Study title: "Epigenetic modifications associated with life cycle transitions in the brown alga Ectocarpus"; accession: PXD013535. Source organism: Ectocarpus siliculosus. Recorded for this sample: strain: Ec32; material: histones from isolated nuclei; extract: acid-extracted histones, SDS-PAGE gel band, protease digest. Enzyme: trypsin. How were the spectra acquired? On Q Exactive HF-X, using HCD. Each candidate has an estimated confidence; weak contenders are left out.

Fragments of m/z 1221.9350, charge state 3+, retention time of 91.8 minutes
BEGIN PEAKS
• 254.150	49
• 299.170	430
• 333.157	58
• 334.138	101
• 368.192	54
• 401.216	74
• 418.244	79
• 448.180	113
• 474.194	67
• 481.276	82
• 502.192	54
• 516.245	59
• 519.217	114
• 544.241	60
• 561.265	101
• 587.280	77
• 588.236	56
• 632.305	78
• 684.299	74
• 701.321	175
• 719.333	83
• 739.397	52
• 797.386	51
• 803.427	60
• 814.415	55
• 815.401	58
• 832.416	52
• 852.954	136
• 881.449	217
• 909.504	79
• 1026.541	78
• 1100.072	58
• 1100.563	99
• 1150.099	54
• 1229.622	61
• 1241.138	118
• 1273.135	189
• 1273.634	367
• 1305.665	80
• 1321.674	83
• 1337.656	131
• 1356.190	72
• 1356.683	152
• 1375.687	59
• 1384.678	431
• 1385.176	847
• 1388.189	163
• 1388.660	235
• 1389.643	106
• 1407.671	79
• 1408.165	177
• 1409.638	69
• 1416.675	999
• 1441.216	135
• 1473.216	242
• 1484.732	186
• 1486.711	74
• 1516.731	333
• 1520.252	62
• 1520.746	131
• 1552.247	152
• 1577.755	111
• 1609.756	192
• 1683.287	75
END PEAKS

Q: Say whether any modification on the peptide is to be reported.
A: Modified: yes (carbamidomethylation on C13 and oxidation on M15).

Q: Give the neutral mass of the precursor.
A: Applying (m/z − 1.00728) × 3 yields 3662.783 Da.

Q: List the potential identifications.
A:
- INAFDASIGTESC(cam)VM(ox)SFIVQRPITEPGFYLER - 0.99

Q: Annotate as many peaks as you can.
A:
ion	m/z
y7	881.449
y11	1321.674
y12^2+	739.397
y13^2+	803.427
y14^2+	852.954
y15^2+	909.504
y17^2+	1026.541
y18^2+	1100.072
y20^2+	1229.622
y21^2+	1273.135
y22^2+	1337.656
y23^2+	1388.189
y24^2+	1416.675
y25^2+	1473.216
y26^2+	1516.731
y27^2+	1552.247
y28^2+	1609.756
y29^2+	1683.287
b3	299.170
b5	561.265
b6	632.305
b7	719.333
b8	832.416
y24-CH4SO^2+	1384.678
y24-H2O^2+	1407.671
y24-NH3^2+	1408.165
y27-CH4SO^2+	1520.252
b5-NH3	544.241
b7-H2O	701.321
b8-H2O	814.415
b8-NH3	815.401
internal-NAF	333.157
internal-AFD	334.138
internal-NAFD	448.180
y21^2+ isotope	1273.634
y24-CH4SO^2+ isotope	1385.176
y27-CH4SO^2+ isotope	1520.746

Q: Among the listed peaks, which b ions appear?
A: b3, b5, b6, b7 and b8.

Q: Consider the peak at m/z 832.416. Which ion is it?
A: Peak at m/z 832.416, assigned b8: the first 8 residues (INAFDASI), charge 1+.

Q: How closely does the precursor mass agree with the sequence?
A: The calculated m/z equals 1221.9322; accordingly, the error equals +2.3 ppm.